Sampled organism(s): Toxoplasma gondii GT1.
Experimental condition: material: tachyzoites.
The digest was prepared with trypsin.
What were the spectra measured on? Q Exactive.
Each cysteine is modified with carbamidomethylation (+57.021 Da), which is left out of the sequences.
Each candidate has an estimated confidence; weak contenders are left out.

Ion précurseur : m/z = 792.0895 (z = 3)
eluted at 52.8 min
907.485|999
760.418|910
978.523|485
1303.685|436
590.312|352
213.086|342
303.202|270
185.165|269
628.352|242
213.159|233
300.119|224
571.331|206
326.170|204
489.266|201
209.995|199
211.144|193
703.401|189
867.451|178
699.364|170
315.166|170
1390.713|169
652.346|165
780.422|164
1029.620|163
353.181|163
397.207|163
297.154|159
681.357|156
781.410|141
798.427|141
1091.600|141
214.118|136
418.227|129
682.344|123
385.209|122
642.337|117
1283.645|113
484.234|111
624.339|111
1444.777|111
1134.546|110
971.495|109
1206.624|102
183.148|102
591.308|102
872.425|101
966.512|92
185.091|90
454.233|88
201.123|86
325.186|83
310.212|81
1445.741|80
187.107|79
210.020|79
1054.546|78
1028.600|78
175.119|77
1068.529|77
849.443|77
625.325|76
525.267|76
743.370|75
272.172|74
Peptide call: VNTVDLGVSVSPDLAFGLTADGVK
Confidence: 99%
Theoretical neutral mass: 2373.2428 Da | Precursor mass error: +1.6 ppm | Matched intensity: 69% | Bonds covered: 17 of 23 | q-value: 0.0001 | Order taken from the database: V1-N2, V4-L6, S9-V10, G22-K24
Annotation: {"internal SP": 185.091, "internal VS": 187.107, "internal TV": 201.123, "internal PD": 213.086, "b(2)+": 214.118, "b(3)-H2O+": 297.154, "internal SPD": 300.119, "y(3)+": 303.202, "b(3)+": 315.166, "internal PDL": 326.170, "internal VDLG": 385.209, "b(4)-NH3+": 397.207, "y(4)+": 418.227, "y(5)+": 489.266, "y(6)+": 590.312, "b(6)-H2O+": 624.339, "b(6)+": 642.337, "y(13)++": 652.346, "b(7)-H2O+": 681.357, "b(7)-NH3+": 682.344, "b(7)+": 699.364, "y(7)+": 703.401, "y(8)+": 760.418, "b(8)-H2O+": 780.422, "b(8)-NH3+": 781.410, "b(8)+": 798.427, "b(9)-H2O+": 867.451, "y(9)+": 907.485, "y(10)+": 978.523, "b(11)-NH3+": 1054.546, "y(11)+": 1091.600, "y(12)+": 1206.624, "b(13)+": 1283.645, "y(13)+": 1303.685, "y(14)+": 1390.713}